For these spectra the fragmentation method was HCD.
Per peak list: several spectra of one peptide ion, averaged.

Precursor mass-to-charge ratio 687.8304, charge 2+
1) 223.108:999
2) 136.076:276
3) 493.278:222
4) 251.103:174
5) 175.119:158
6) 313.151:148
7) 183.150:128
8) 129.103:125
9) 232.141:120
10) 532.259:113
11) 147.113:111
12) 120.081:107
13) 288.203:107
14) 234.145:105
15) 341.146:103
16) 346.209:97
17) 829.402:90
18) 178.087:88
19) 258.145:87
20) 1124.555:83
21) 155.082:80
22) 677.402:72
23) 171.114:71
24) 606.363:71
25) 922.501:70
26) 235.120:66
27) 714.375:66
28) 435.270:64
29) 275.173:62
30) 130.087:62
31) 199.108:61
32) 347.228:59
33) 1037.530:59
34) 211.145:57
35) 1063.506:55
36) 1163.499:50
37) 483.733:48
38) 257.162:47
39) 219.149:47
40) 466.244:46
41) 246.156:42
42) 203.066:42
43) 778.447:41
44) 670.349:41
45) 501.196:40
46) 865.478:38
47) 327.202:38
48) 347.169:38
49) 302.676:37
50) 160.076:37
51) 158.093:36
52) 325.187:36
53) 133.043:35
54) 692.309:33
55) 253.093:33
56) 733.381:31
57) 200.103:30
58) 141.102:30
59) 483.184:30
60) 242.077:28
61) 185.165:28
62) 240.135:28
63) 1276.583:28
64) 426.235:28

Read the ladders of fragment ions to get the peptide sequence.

With m/z 687.8304 and charge 2+, the precursor has a neutral mass of 1373.646 Da.

From the C-terminus, the y series, with water plus one proton (19.018) as its origin:
y1 147.113: +128.095 = K
y2 275.173: +128.060 = Q
y3 346.209: +71.036 = A
y4 493.278: +147.069 = F
y5 606.363: +113.085 = L/I
y6 677.402: +71.039 = A
y7 778.447: +101.045 = T
y8 865.478: +87.031 = S
y9 922.501: +57.023 = G
y10 1037.530: +115.029 = maybe D
y11 1124.555: +87.025 = S
What is left from the last y ion to MH+: 250.10 = a gap that may be S + Y (this step gives no order)

From these steps alone: <gap 250.10>S<gap 115.029>GSTALFAQK. Any L could be I.

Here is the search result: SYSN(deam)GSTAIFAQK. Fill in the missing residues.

SY weighs 250.095, for the gap of 250.10.
N(deam) weighs 115.027, for the gap of 115.029.
Its calculated mass is 1373.646 Da, and the precursor gives 1373.646.

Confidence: 99%
Ion assignments: imm F 120.081; y1-H2O 129.103; y1-NH3 130.087; imm Y 136.076; y1 147.113; int AQ 200.103; int SN(deam) 203.066; a2 223.108; b2 251.103; y2-H2O 257.162; y2-NH3 258.145; y2 275.173; y3 346.209; int FAQ 347.169; y4 493.278; y5 606.363; y6 677.402; y7 778.447; y8 865.478; y9 922.501; y10 1037.530; y11 1124.555